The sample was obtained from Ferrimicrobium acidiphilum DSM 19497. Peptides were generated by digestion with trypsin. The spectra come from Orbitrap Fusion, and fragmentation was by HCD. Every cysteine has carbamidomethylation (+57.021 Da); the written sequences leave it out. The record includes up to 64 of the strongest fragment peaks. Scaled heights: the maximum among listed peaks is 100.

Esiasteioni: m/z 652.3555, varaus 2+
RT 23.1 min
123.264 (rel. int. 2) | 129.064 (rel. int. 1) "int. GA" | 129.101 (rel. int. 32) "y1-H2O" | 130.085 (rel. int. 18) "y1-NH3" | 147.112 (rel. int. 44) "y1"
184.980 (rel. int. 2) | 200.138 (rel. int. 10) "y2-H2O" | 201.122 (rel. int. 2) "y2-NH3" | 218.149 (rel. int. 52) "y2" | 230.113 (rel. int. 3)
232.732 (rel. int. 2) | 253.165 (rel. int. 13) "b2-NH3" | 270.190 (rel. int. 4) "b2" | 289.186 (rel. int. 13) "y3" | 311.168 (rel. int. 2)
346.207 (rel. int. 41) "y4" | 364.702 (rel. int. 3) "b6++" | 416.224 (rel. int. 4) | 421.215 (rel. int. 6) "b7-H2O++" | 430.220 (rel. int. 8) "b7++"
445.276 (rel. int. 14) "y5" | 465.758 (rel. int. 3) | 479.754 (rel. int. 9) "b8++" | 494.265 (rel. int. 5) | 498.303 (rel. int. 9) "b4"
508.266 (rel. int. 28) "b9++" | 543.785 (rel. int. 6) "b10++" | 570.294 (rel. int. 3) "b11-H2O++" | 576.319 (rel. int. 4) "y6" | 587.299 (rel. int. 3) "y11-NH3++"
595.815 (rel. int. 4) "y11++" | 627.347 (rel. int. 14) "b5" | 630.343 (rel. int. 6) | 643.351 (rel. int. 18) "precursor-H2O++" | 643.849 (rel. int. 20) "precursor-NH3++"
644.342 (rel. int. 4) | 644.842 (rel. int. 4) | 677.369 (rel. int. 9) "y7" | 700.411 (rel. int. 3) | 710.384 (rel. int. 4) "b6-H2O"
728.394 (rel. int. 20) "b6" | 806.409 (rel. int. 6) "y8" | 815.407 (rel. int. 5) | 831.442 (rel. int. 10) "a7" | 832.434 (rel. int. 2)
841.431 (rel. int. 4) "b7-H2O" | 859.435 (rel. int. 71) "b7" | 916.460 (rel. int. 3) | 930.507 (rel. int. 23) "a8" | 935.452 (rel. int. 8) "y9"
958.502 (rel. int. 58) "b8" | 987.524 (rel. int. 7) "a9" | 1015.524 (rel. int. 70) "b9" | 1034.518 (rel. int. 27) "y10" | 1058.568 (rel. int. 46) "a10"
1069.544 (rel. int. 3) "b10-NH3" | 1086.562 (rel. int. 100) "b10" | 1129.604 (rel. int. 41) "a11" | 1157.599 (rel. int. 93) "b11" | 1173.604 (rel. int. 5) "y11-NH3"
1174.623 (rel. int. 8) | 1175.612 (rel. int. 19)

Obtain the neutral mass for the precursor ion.
From (m/z − 1.00728) × 2 we get 1302.696 Da.

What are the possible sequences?
IRVEETMVGAAK [99%]

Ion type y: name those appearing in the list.
y1, y2, y3, y4, y5, y6, y7, y8, y9, y10 and y11.

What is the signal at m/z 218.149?
What appears at m/z 218.149 is y2, namely the last 2 residues (AK), charge 1+.

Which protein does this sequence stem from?
Succinate--CoA ligase [ADP-forming] subunit beta (sucC, A0A0D8FTE7), residues 361 to 372.